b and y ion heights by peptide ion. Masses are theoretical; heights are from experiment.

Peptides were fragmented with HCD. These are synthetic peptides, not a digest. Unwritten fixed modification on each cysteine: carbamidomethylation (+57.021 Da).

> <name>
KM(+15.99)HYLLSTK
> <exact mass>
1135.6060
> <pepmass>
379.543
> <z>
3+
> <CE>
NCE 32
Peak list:
m/z 147.1128 I 100.0 <y1>
m/z 248.1605 I 37.3 <y2>
m/z 288.6336 I 3.0 <b4++>
m/z 335.1925 I 57.2 <y3>
m/z 345.1756 I 10.4 <b5++>
m/z 401.7177 I 3.2 <b6++>
m/z 413.1966 I 30.9 <b3>
m/z 448.2766 I 42.3 <y4>
m/z 495.7575 I 2.6 <b8++>
m/z 561.3607 I 17.3 <y5>
m/z 576.2599 I 18.4 <b4>
m/z 689.3439 I 10.6 <b5>
m/z 724.4240 I 9.4 <y6>

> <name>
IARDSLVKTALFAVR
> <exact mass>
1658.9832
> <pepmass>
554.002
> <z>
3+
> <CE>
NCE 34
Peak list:
m/z 175.1190 I 23.0 <y1>
m/z 185.1284 I 7.0 <b2>
m/z 246.6501 I 0.4 <y4++>
m/z 272.1479 I 0.7 <b5++>
m/z 274.1874 I 3.8 <y2>
m/z 303.1921 I 2.1 <y5++>
m/z 328.6899 I 0.9 <b6++>
m/z 341.2296 I 3.2 <b3>
m/z 345.2245 I 16.2 <y3>
m/z 378.2242 I 0.5 <b7++>
m/z 389.2345 I 0.8 <y7++>
m/z 442.2716 I 2.5 <b8++>
m/z 453.2820 I 14.5 <y8++>
m/z 456.2565 I 7.3 <b4>
m/z 492.2929 I 61.8 <y4>
m/z 492.7955 I 30.7 <b9++>
m/z 502.8162 I 1.3 <y9++>
m/z 528.3140 I 11.3 <b10++>
m/z 543.2885 I 15.3 <b5>
m/z 584.8561 I 2.2 <b11++>
m/z 602.8743 I 1.6 <y11++>
m/z 605.3770 I 57.0 <y5>
m/z 656.3726 I 64.9 <b6>
m/z 658.3903 I 2.6 <b12++>
m/z 660.3877 I 1.3 <y12++>
m/z 676.4141 I 76.1 <y6>
m/z 738.4383 I 1.6 <y13++>
m/z 743.4431 I 0.6 <b14++>
m/z 755.4410 I 92.1 <b7>
m/z 773.9568 I 2.4 <y14++>
m/z 777.4617 I 100.0 <y7>
m/z 883.5359 I 26.5 <b8>
m/z 905.5567 I 20.9 <y8>
m/z 1004.6251 I 2.1 <y9>
m/z 1055.6207 I 0.8 <b10>

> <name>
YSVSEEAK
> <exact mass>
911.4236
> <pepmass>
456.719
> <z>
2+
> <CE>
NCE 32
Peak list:
m/z 147.1128 I 28.8 <y1>
m/z 218.1499 I 28.7 <y2>
m/z 251.1026 I 35.6 <b2>
m/z 347.1925 I 13.0 <y3>
m/z 476.2351 I 10.8 <y4>
m/z 563.2672 I 72.8 <y5>
m/z 662.3356 I 79.3 <y6>
m/z 749.3676 I 100.0 <y7>